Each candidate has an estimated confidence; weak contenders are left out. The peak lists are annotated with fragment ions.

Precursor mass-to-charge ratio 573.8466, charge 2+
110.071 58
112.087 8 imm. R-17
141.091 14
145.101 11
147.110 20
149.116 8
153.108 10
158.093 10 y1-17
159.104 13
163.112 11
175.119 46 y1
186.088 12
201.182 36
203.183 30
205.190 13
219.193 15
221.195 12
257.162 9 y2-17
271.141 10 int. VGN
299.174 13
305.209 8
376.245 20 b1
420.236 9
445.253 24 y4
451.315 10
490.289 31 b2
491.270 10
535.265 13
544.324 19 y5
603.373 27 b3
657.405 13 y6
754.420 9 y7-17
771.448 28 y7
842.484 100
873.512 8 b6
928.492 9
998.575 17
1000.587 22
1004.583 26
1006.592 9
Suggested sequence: (+304.21)-ANLVGNVR
Estimated confidence: 0.99
Close rivals: none in contention
Monoisotopic mass: 1145.6824 Da

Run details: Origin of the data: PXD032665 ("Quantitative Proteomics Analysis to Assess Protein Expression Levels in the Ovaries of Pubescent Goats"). The analysed material came from Capra hircus. Experimental condition: strain: Anhui white goat; material: ovary; itraq mix: prepubertal and pubertal ovaries. Proteins were digested with trypsin. The instrument was Q Exactive HF.